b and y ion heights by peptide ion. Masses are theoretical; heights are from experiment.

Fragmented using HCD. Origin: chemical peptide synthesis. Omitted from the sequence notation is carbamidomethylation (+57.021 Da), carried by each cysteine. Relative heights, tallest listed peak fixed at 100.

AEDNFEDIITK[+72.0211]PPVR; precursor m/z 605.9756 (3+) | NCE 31
m=175.119 i=25 = y1
m=186.124 i=1 = y3²⁺
m=201.087 i=30 = b2
m=234.650 i=14 = y4²⁺
m=274.187 i=1 = y2
m=316.114 i=8 = b3
m=334.708 i=8 = y5²⁺
m=371.240 i=12 = y3
m=430.157 i=2 = b4
m=441.774 i=1 = y7²⁺
m=468.293 i=100 = y4
m=577.225 i=9 = b5
m=668.409 i=15 = y5
m=706.268 i=6 = b6
m=769.457 i=51 = y6
m=808.420 i=3 = y13²⁺
m=821.295 i=8 = b7
m=882.541 i=13 = y7
m=934.379 i=7 = b8
m=995.625 i=2 = y8
m=1047.463 i=1 = b9
m=1110.652 i=1 = y9
m=1239.694 i=1 = y10

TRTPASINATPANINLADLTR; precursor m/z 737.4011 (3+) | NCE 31
m=175.119 i=29 = y1
m=276.167 i=9 = y2
m=307.666 i=4 = b6²⁺
m=359.204 i=8 = b3
m=364.208 i=3 = b7²⁺
m=389.251 i=25 = y3
m=421.230 i=27 = b8²⁺
m=456.749 i=37 = b9²⁺
m=504.278 i=15 = y4
m=507.272 i=17 = b10²⁺
m=515.288 i=1 = y9²⁺
m=527.294 i=9 = b5
m=555.799 i=1 = b11²⁺
m=575.315 i=21 = y5
m=591.317 i=8 = b12²⁺
m=599.333 i=32 = y11²⁺
m=614.326 i=25 = b6
m=649.857 i=6 = y12²⁺
m=688.399 i=24 = y6
m=704.881 i=7 = b14²⁺
m=727.410 i=30 = b7
m=742.397 i=1 = y14²⁺
m=802.442 i=61 = y7
m=818.444 i=1 = b16²⁺
m=841.453 i=20 = b8
m=842.455 i=14 = y16²⁺
m=911.476 i=1 = b18²⁺
m=912.490 i=23 = b9
m=915.526 i=8 = y8
m=926.500 i=1 = y18²⁺
m=1013.537 i=66 = b10
m=1029.569 i=23 = y9
m=1100.606 i=14 = y10
m=1181.627 i=6 = b12
m=1197.659 i=100 = y11
m=1295.670 i=4 = b13
m=1298.706 i=1 = y12
m=1483.786 i=1 = y14

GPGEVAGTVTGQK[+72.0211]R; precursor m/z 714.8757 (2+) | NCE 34
m=155.081 i=16 = b2
m=175.119 i=14 = y1
m=212.103 i=13 = b3
m=341.146 i=25 = b4
m=375.235 i=2 = y2
m=440.214 i=9 = b5
m=503.294 i=1 = y3
m=511.251 i=3 = b6
m=560.315 i=9 = y4
m=661.363 i=22 = y5
m=686.365 i=2 = y13²⁺
m=760.431 i=17 = y6
m=861.479 i=16 = y7
m=918.500 i=72 = y8
m=989.537 i=100 = y9
m=1088.606 i=46 = y10
m=1217.648 i=4 = y11
m=1274.670 i=13 = y12

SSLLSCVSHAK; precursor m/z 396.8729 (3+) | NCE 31
m=147.113 i=84 = y1
m=175.071 i=43 = b2
m=178.108 i=4 = y3²⁺
m=218.150 i=14 = y2
m=221.624 i=3 = y4²⁺
m=288.155 i=21 = b3
m=351.174 i=24 = y6²⁺
m=355.209 i=10 = y3
m=394.690 i=40 = y7²⁺
m=401.239 i=3 = b4
m=442.241 i=37 = y4
m=451.232 i=31 = y8²⁺
m=507.774 i=15 = y9²⁺
m=541.309 i=40 = y5
m=551.290 i=9 = y10²⁺
m=648.302 i=1 = b6
m=701.340 i=17 = y6
m=788.372 i=100 = y7
m=901.456 i=11 = y8

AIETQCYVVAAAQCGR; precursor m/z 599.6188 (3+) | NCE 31
m=175.119 i=61 = y1
m=185.128 i=31 = b2
m=232.140 i=16 = y2
m=331.656 i=1 = y6²⁺
m=367.174 i=10 = y7²⁺
m=392.171 i=44 = y3
m=520.230 i=19 = y4
m=543.277 i=13 = b5
m=591.267 i=60 = y5
m=662.304 i=74 = y6
m=703.308 i=17 = b6
m=733.341 i=100 = y7
m=742.343 i=8 = y13²⁺
m=832.409 i=55 = y8
m=866.371 i=25 = b7
m=931.478 i=18 = y9
m=965.440 i=13 = b8
m=1094.541 i=12 = y10
m=1254.572 i=3 = y11